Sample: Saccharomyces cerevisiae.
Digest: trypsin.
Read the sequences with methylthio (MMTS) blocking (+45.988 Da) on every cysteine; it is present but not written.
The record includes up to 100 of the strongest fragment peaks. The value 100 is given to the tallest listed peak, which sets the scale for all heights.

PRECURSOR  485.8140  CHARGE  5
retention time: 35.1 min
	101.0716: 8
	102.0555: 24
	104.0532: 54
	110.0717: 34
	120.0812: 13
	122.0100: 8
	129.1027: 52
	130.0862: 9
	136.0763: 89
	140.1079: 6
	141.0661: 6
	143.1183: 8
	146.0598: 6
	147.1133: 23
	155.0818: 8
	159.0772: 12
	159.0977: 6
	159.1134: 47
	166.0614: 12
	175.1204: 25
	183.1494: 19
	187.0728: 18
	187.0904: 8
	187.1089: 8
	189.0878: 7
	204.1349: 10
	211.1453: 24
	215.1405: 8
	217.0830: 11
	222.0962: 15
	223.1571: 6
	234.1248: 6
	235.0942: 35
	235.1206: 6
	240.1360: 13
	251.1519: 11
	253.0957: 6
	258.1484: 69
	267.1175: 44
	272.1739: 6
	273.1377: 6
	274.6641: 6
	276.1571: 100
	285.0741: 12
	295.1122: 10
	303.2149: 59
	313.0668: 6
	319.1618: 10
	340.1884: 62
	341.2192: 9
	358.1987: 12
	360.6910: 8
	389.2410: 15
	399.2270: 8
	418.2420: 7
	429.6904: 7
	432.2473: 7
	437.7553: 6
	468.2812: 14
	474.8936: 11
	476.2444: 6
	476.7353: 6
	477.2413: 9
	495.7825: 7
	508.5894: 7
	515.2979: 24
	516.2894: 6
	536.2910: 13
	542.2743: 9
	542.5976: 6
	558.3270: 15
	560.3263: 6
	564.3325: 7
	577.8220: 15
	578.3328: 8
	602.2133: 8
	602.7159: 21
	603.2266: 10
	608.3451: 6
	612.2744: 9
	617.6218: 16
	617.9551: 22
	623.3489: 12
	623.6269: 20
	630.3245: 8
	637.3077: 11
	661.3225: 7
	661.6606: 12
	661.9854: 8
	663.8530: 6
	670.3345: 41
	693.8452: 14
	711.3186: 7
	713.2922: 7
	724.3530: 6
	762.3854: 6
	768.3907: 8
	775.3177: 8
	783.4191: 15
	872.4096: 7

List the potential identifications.
MYCIEDTHLTQNYHDPDKR - high

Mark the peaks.
ion	m/z
immonium Q	101.07
immonium E	102.06
immonium M	104.05
immonium H	110.07
immonium Y	136.08
y1	175.12
y4^2+	258.15
a2	267.12
b2	295.11
y2	303.21
y3	418.24
y12^3+	508.59
y4	515.30
y13^3+	542.27
y15^3+	623.63
y5	630.32
y10^2+	637.31
y16^3+	661.32
y16^3+ M+1	661.66
y11^2+	693.85
y12^2+	762.39